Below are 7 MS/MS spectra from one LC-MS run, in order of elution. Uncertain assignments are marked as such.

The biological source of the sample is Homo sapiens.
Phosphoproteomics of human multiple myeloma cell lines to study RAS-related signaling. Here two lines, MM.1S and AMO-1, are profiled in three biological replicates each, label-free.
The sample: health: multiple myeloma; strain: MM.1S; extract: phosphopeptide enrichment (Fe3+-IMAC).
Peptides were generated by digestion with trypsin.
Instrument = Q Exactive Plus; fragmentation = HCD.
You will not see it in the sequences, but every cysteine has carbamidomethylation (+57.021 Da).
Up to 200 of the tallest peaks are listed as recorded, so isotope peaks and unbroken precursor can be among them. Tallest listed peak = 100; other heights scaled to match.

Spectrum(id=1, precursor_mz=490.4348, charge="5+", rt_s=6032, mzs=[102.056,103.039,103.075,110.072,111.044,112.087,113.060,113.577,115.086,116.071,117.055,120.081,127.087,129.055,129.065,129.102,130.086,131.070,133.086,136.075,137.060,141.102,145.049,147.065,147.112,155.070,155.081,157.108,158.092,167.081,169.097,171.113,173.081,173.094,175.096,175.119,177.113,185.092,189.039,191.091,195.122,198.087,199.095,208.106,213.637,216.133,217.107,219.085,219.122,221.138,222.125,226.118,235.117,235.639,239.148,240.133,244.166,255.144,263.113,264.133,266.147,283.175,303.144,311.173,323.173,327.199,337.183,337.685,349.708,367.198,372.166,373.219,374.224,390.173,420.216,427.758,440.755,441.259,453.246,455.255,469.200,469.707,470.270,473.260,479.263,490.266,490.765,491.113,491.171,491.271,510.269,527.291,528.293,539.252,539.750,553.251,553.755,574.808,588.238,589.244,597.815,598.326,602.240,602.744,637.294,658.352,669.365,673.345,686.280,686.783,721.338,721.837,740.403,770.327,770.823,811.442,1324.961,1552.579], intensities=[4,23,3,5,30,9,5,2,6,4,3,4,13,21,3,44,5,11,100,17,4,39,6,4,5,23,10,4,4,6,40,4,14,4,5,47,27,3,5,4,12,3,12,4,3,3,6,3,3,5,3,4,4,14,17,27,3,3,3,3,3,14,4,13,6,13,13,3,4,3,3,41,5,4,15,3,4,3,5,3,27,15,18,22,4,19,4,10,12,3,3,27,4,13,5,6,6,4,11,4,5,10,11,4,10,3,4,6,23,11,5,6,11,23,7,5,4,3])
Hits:
- YRQRS(+79.97)PS(+79.97)PAPAPAPAAAAGPPTR picked at isotope +1, probability 99%
Share of listed intensity explained: 37%
Fragment ions: 175.119 y1 | 373.219 y3 | 469.200 b7-H3PO4²⁺ | 527.291 y5 | 240.133 int. APA | 770.327 b13²⁺ | 686.280 b11²⁺ | 470.270 y4 | 136.075 Y immonium | 235.639 y4²⁺ | 337.183 b5-H3PO4²⁺ | 311.173 int. APAA | 686.783 b11²⁺ 13C | 740.403 y8 | 602.240 b9²⁺ | 637.294 b11-H3PO4²⁺ | 598.326 y6 | 112.087 R-NH3 immonium | 770.823 b13²⁺ 13C | 553.251 b9-H3PO4²⁺ | 673.345 b5-H3PO4 | 721.837 b13-H3PO4²⁺ 13C | 553.755 b9-H3PO4²⁺ 13C | 323.173 int. AGPP | 453.246 y4-NH3 | 721.338 b13-H3PO4²⁺ | 811.442 y9 | 374.224 y3 13C | 303.144 b2-NH3 | 528.293 y5 13C | 602.744 b9²⁺ 13C | 226.118 int. AGP | 669.365 y7 | 158.092 y1-NH3 | 479.263 int. PAPAAA | 157.108 y1-H2O | 658.352 y15²⁺ | 255.144 y5-H2O²⁺ | 266.147 int. PAP | 337.685 b5-H3PO4²⁺ 13C | 510.269 y5-NH3

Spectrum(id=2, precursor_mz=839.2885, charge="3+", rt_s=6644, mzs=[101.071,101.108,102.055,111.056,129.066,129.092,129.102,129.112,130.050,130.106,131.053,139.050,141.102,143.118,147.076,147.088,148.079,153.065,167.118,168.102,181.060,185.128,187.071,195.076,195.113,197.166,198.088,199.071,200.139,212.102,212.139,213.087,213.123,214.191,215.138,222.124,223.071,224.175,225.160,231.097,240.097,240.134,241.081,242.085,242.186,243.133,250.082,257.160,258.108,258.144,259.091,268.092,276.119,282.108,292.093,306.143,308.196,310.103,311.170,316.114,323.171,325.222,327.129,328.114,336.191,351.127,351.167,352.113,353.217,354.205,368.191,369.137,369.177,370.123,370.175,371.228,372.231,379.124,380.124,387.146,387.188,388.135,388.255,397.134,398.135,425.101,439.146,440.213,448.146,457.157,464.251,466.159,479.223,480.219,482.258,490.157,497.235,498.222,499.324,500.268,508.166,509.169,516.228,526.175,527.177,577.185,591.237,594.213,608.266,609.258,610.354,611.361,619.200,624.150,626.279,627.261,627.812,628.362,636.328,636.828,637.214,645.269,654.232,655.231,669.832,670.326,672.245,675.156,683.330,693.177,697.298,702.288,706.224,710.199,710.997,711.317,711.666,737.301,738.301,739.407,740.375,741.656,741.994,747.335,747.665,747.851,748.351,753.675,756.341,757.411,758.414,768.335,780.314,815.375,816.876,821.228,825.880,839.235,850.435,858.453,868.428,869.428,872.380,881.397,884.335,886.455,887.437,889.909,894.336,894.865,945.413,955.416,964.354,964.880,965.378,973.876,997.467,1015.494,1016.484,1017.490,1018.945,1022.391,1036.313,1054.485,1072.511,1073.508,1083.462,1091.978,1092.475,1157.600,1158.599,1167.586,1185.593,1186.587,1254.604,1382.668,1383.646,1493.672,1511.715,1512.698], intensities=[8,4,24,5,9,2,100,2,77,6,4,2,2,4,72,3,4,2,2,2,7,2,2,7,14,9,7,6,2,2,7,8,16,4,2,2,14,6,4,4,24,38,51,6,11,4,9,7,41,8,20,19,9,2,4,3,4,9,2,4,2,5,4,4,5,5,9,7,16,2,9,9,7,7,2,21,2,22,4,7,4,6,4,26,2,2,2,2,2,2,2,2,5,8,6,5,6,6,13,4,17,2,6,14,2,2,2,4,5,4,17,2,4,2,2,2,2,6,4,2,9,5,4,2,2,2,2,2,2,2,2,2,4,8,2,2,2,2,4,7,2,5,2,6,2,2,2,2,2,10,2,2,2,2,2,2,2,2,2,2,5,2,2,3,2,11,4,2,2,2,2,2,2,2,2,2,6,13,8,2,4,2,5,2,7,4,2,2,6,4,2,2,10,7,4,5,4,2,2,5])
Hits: unknown

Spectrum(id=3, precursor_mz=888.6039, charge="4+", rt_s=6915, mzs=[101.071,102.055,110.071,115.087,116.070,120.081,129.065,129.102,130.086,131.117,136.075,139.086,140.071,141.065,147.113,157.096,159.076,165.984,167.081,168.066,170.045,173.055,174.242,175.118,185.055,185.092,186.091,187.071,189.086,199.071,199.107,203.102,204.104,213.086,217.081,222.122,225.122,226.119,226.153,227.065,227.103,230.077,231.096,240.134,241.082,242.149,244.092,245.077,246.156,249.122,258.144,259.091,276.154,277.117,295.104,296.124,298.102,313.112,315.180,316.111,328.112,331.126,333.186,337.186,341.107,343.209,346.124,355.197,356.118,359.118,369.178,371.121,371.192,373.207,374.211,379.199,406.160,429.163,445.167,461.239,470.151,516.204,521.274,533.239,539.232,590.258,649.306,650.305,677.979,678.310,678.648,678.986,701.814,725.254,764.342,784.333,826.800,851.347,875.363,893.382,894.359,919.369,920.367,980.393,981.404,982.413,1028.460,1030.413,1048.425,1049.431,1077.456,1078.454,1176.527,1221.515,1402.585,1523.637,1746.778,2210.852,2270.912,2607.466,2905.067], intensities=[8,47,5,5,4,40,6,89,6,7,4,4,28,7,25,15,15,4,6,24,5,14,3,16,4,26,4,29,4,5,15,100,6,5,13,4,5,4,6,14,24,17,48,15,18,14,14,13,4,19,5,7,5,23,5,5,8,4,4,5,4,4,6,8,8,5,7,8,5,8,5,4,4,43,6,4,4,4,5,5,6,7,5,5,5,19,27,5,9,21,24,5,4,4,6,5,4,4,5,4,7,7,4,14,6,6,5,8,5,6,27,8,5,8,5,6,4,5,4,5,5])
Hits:
- TEDGGEFEEGASENNAKESS(+79.97)PEKEAEEGCPEK picked at isotope +1, probability 45%
- TEDGGEFEEGASENNAKES(+79.97)SPEKEAEEGCPEK picked at isotope +1, probability 20%
- TEDGGEFEEGAS(+79.97)ENNAKESSPEKEAEEGCPEK picked at isotope +1, probability 20%
- something else, probability 15%
Positional isomers that this scan does not fully resolve.
Fragment ions for the leading candidate: 203.102 a2 | 129.102 y1-H2O | 231.096 b2 | 102.055 E immonium | 373.207 y3 | 120.081 F immonium | 147.113 y1 | 590.258 y5 | 230.077 int. DGG | 244.092 int. GGE | 1030.413 y9-H2O | 359.118 int. EDGG | 355.197 y3-H2O | 298.102 int. EEG-H2O | 346.124 b3 | 1049.431 y9 13C | 130.086 y1-NH3 | 204.104 a2 13C | 374.211 y3 13C | 316.111 int. EEG | 258.144 y2-H2O | 1048.425 y9 | 213.086 b2-H2O | 1176.527 y10 | 276.154 y2 | 533.239 y4 | 445.167 int. SENN | 701.814 y12²⁺ | 328.112 b3-H2O | 406.160 int. EFE | 331.126 int. SEN | 313.112 int. SEN-H2O

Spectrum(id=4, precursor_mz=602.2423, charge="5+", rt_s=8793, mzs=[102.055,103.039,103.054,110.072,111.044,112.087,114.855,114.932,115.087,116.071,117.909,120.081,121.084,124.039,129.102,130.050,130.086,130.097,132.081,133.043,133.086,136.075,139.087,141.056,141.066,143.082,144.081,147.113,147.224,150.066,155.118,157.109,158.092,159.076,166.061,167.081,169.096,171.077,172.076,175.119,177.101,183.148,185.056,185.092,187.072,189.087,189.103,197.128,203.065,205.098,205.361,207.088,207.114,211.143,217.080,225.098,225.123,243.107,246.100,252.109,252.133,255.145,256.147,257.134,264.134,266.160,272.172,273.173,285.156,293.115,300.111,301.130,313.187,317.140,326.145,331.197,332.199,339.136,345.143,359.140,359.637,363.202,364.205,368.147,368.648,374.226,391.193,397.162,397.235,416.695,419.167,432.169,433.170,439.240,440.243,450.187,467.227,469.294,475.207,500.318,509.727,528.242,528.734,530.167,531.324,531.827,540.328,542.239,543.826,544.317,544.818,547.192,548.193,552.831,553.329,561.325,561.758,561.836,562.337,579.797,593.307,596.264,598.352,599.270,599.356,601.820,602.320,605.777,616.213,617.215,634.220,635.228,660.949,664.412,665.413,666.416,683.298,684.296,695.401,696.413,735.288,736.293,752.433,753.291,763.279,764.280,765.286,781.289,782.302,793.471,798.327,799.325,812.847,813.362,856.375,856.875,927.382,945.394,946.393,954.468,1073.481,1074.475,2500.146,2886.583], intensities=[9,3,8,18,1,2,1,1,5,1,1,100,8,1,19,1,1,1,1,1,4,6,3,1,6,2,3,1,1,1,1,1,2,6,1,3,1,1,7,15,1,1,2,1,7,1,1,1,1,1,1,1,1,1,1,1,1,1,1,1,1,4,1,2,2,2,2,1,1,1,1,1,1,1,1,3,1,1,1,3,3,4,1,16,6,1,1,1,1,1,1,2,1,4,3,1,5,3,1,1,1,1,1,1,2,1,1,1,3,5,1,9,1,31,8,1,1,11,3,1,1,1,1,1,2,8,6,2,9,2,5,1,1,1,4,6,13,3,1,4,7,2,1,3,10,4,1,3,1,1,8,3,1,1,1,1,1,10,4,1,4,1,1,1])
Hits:
- CRDDSFFGET(+79.97)SHNYHKFDSEYER picked at isotope +1, probability 65%
- CRDDSFFGETS(+79.97)HNYHKFDSEYER picked at isotope +1, probability 20%
- CRDDS(+79.97)FFGETSHNYHKFDSEYER picked at isotope +1, probability 5%
Positional isomers that this scan does not fully resolve.
Fragment ions for the leading candidate: 120.081 F immonium | 110.072 H immonium | 175.119 y1 | 683.298 y5 | 763.279 b6-H2O | 945.394 y7 | 616.213 b5-H2O | 547.192 b4 | 102.055 E immonium | 121.084 F immonium 13C | 798.327 y6 | 187.072 int. GE | 136.075 Y immonium | 159.076 b2²⁺ | 634.220 b5 | 467.227 y3 | 1073.481 y8 | 764.280 b6-H2O 13C | 946.393 y7 13C | 684.296 y5 13C | 781.289 b6 | 799.325 y6 13C | 617.215 b5-H2O 13C | 432.169 b3 | 112.087 R-NH3 immonium | 605.777 y9²⁺ | 185.056 int. DS-H2O | 158.092 y1-NH3 | 266.160 int. HK | 300.111 b2-NH3 | 528.242 y8-H2O²⁺ | 856.875 y13²⁺ 13C | 317.140 b2 | 528.734 y8-NH3²⁺ | 1074.475 y8 13C | 203.065 int. DS | 225.098 int. SH | 252.109 int. HN | 765.286 b6-H2O 13C2 | 177.101 int. FG-CO | 596.264 y4 | 542.239 y12³⁺ | 856.375 y13²⁺ | 157.109 y1-H2O | 530.167 b4-NH3 | 205.098 int. FG | 433.170 b3 13C | 548.193 b4 13C | 217.080 int. SE | 635.228 b5 13C | 301.130 int. YH | 927.382 y7-H2O | 133.043 a1 | 207.088 int. SH-H2O | 812.847 y12²⁺ | 293.115 int. EY | 189.087 int. SE-CO | 150.066 b2-H2O²⁺

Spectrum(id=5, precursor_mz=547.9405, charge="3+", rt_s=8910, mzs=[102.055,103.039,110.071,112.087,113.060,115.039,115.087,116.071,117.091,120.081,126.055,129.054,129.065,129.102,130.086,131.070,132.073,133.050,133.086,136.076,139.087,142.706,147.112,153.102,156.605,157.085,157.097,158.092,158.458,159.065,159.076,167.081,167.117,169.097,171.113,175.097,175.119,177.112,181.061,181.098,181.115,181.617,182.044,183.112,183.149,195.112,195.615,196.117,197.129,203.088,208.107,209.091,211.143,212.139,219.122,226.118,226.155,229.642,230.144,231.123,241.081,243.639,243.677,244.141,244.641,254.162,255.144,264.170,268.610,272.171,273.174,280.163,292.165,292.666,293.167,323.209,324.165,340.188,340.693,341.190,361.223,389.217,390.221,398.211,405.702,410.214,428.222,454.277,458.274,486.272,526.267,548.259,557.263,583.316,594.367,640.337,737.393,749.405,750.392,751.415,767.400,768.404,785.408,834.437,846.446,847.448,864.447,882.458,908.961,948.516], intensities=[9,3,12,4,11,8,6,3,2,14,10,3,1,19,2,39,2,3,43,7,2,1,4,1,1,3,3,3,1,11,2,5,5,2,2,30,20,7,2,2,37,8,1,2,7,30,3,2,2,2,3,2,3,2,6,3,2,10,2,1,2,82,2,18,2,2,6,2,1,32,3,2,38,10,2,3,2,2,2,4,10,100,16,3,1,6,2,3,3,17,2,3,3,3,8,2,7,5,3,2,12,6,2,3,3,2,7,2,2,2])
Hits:
- PPPPPPPPPLESS(+79.97)PR, probability 70%
- PPPPPPPPPLES(+79.97)SPR, probability 30%
Positional isomers that this scan does not fully resolve.
Fragment ions for the leading candidate: 389.217 b4 | 292.165 b3 | 272.171 y2 | 195.112 b2 | 175.119 y1 | 486.272 b5 | 390.221 b4 13C | 767.400 y7-H3PO4 | 361.223 a4 | 102.055 E immonium | 864.447 y8-H3PO4 | 768.404 y7-H3PO4 13C | 255.144 y2-NH3 | 167.117 a2 | 341.190 y3-H3PO4 | 112.087 R-NH3 immonium | 458.274 a5 | 158.092 y1-NH3 | 273.174 y2 13C | 557.263 y5-H3PO4 | 583.316 b6 | 264.170 a3 | 340.188 int. PLE | 293.167 b3 13C | 254.162 y2-H2O | 428.222 y4-H3PO4 | 196.117 b2 13C

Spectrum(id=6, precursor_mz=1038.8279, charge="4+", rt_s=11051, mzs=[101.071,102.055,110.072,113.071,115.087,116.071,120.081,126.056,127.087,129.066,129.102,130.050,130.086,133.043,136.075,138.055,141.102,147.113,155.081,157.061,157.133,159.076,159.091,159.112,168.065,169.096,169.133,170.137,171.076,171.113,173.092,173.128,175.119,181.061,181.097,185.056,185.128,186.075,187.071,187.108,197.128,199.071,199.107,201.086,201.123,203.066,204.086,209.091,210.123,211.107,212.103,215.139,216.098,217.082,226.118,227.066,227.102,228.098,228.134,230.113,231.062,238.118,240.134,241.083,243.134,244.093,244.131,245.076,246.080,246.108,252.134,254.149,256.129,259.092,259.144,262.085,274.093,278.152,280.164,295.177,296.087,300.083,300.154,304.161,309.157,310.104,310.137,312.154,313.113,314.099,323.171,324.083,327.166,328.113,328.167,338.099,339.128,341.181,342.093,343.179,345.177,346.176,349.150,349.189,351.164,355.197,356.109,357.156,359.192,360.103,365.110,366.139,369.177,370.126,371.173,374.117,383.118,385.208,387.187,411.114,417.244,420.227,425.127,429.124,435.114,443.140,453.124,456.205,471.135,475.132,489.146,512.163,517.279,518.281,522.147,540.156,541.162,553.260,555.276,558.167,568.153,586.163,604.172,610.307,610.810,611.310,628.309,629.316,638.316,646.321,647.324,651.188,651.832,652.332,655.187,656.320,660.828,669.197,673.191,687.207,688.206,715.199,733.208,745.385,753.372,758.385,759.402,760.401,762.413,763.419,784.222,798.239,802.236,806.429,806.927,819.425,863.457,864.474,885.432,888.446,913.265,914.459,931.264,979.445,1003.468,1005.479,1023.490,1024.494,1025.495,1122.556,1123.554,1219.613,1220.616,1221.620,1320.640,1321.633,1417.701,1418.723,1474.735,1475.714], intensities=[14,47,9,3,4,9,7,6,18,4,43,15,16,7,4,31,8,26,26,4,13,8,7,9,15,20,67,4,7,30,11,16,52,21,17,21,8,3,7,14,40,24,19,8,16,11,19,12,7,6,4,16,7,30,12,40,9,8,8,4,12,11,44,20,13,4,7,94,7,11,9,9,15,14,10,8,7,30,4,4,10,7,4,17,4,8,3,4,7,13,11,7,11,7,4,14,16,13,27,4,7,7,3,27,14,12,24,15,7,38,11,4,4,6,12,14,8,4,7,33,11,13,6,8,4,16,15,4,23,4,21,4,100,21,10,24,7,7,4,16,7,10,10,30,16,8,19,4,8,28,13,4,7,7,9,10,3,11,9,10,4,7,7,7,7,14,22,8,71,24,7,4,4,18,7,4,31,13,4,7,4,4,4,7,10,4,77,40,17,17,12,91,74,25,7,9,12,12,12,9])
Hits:
- EDS(+79.97)DEEEDDDS(+79.97)EEDEEDDEDEDEDEDEIEPAAMK picked at isotope +1, probability 90%
Share of listed intensity explained: 29%; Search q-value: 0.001
Fragment ions: 517.279 y5 | 245.076 b2 | 102.055 a1 | 240.134 int. PAA | 129.102 y1-H2O | 227.066 b2-H2O | 360.103 int. EDD | 217.082 a2 | 278.152 y2 | 646.321 y6 | 349.189 y3 | 342.093 int. EDD-H2O | 147.113 y1 | 356.109 int. DEE-H2O | 759.402 y7 | 518.281 y5 13C | 489.146 int. EEDD | 628.309 y6-H2O | 130.086 y1-NH3 | 558.167 b5-H3PO4 | 374.117 int. DEE | 420.227 y4 | 647.324 y6 13C | 314.099 b3-H3PO4 | 371.173 int. PAAM | 687.207 b6-H3PO4 | 259.144 y5²⁺ | 1003.468 y9 | 429.124 b4-H3PO4 | 760.401 y7 13C | 888.446 y8 | 246.080 b2 13C | 475.132 int. EDDD | 369.177 int. EPAA | 629.316 y6-H2O 13C | 688.206 b6-H3PO4 13C

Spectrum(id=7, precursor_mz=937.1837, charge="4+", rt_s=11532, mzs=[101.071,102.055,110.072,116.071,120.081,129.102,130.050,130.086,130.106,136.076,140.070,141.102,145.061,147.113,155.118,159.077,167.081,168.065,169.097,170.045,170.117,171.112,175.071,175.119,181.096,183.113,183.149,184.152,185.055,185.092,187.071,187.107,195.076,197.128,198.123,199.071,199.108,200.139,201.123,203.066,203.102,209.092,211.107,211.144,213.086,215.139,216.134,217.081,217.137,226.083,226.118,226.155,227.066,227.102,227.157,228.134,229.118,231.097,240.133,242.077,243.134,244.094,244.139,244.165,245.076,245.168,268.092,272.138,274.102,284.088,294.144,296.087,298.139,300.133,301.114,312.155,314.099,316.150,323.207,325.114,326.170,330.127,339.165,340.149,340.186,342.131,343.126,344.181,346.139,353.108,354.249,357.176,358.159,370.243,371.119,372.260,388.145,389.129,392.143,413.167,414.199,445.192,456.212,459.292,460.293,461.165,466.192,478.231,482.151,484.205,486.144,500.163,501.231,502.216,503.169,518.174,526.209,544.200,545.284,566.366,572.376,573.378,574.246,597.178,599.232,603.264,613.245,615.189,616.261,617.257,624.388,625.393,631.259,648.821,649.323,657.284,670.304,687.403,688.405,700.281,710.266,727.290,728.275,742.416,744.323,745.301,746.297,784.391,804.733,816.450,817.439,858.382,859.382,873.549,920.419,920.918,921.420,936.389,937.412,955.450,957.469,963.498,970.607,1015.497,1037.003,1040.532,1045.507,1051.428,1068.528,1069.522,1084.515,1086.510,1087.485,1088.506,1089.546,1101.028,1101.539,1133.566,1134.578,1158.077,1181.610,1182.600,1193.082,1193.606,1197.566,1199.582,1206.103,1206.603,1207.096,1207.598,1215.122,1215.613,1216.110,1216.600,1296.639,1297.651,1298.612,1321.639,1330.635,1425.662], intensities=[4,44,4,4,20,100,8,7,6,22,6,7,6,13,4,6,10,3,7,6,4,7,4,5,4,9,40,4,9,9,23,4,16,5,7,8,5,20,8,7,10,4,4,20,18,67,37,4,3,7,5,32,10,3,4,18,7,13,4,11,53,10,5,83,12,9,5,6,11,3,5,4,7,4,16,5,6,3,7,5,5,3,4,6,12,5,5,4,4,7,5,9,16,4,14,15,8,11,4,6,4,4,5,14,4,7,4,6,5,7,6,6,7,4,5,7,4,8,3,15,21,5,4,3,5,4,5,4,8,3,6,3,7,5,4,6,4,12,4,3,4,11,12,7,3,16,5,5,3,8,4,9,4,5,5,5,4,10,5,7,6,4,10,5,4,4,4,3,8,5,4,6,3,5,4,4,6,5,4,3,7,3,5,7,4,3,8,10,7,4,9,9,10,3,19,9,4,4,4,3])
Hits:
- IEDSGENLETEPLES(+79.97)QDRELLDTSFEDLSKPK picked at isotope +2, probability 35%
- IEDSGENLETEPLESQDRELLDTS(+79.97)FEDLSKPK picked at isotope +2, probability 20%
- IEDSGENLETEPLESQDRELLDT(+79.97)SFEDLSKPK picked at isotope +2, probability 20%
- IEDSGENLET(+79.97)EPLESQDRELLDTSFEDLSKPK picked at isotope +2, probability 10%
Positional isomers that this scan does not fully resolve.
Fragment ions for the leading candidate: 129.102 y1-H2O | 244.165 y2 | 215.139 a2 | 243.134 b2 | 102.055 E immonium | 226.155 y2-H2O | 572.376 y5 | 120.081 F immonium | 745.301 b7 | 301.114 int. GEN | 358.159 b3 | 372.260 y3 | 459.292 y4 | 147.113 y1 | 687.403 y6 | 340.186 int. EPL | 728.275 b7-NH3 | 389.129 int. EDSG | 727.290 b7-H2O | 274.102 int. SGE | 1216.110 y21-H3PO4²⁺ 13C2 | 1215.613 y21-H3PO4²⁺ 13C | 357.176 int. ENL | 858.382 b8 | 245.168 y2 13C | 1215.122 y21-H3PO4²⁺ | 816.450 y7 | 388.145 int. SGEN | 298.139 int. DLS-H2O | 130.086 y1-NH3 | 484.205 b5-H2O | 631.259 b6 | 340.149 b3-H2O | 130.106 y1-H2O 13C | 613.245 b6-H2O | 573.378 y5 13C | 244.139 b2 13C | 326.170 int. LET-H2O | 354.249 y3-H2O | 445.192 b4 | 460.293 y4 13C | 502.216 b5 | 688.405 y6 13C | 414.199 int. GENL | 227.157 y2-H2O 13C | 859.382 b8 13C | 392.143 int. FED | 339.165 int. ENL-H2O | 603.264 a6 | 344.181 int. LET | 101.071 Q immonium | 316.150 int. DLS